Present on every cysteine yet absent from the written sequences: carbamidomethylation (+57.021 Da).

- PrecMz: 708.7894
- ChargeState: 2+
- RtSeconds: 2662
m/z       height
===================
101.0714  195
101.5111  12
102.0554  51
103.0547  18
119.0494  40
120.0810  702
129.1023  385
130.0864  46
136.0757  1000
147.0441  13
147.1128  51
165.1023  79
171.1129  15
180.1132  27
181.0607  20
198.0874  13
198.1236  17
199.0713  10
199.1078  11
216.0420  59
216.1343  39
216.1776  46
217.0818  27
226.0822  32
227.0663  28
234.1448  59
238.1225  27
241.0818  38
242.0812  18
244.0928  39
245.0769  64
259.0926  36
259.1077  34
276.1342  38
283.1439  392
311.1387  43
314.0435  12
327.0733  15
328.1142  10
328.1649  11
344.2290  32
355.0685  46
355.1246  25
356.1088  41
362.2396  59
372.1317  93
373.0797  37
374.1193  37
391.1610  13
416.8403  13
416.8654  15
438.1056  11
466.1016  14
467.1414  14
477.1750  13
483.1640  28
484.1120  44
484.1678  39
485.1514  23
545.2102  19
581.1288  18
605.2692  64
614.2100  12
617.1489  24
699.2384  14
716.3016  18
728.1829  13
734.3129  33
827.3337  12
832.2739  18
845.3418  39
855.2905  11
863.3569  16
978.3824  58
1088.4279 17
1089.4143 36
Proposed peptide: YFQDEEY(+79.97)KSK (0.99)
Molecular formula: C61H86N13O24P
Precursor mass error: -0.3 ppm
Share of listed intensity explained: 83%
Protein match: Synaptic vesicle glycoprotein 2B (Sv2b, Q8BG39)
Position in protein: 417-426
Organism: Mus musculus
Order taken from the database: Y1-F2
Peak identities: 101.0714 imm Q | 102.0554 imm E | 120.0810 imm F | 129.1023 y1-H2O | 130.0864 y1-NH3 | 136.0757 imm Y | 147.1128 y1 | 216.0420 imm Y(ph) | 216.1343 y2-H2O | 217.0818 DE-CO internal | 227.0663 DE-H2O internal | 234.1448 y2 | 241.0818 EE-H2O internal | 244.0928 QD internal | 245.0769 DE internal | 259.0926 EE internal | 276.1342 FQ internal | 283.1439 a2 | 311.1387 b2 | 344.2290 y3-H2O | 355.0685 EY(+79.97)-H2O internal | 356.1088 DEE-H2O internal | 362.2396 y3 | 372.1317 Y(+79.97)K internal | 373.0797 EY(+79.97) internal | 374.1193 DEE internal | 391.1610 FQD internal | 545.2102 y8-NH3²⁺ | 605.2692 y4 | 617.1489 DEEY(+79.97) internal | 716.3016 y5-H2O | 734.3129 y5 | 845.3418 y6-H2O | 863.3569 y6 | 978.3824 y7 | 1088.4279 y8-H2O | 1089.4143 y8-NH3

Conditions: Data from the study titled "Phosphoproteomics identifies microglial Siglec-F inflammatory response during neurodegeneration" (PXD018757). The sample material stems from Mus musculus. Recorded for this sample: method: TMT labelled, phosphopeptide enrichment, LC-MS/MS; extract: phosphotyrosine enrichment. Enzyme used for proteolysis: trypsin. How were the ions fragmented? By HCD.